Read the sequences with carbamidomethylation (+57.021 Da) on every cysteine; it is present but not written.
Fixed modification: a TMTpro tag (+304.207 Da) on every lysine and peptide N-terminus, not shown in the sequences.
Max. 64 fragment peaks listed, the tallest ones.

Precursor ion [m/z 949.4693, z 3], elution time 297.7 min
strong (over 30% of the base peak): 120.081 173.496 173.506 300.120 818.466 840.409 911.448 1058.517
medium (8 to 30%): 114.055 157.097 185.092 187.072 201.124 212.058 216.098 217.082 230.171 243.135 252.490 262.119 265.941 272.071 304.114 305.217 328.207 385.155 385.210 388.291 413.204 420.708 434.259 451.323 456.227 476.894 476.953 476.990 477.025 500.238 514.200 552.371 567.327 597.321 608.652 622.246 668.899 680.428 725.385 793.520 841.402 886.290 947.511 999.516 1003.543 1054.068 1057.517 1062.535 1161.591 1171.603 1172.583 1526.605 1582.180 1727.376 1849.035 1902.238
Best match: EYQDAFLFNELKGETMDTS
Probability correct: 0.90
PTMs: only the fixed ones | Chemical formula: C114[13C]14H194N24[15N]4O42S | Precursor mass error: -4.1 ppm | Bond coverage: 9 of 18 | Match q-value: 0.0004 | Species: Mus musculus | Order not fixed by the main ion series: F8-L11, G13-S19
Peaks accounted for:
mz,ion
120.081,immonium F
304.114,y3-18
305.217,whole tag
434.259,b1
597.321,b2
725.385,b3
840.409,b4
911.448,b5
1054.068,b12^2+
1058.517,b6
1171.603,b7
1172.583,y8

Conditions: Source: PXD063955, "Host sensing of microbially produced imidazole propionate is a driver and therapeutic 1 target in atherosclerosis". Derived from Mus musculus. Enzymatic digestion was performed using trypsin. Which instrument and fragmentation? Orbitrap Fusion and HCD.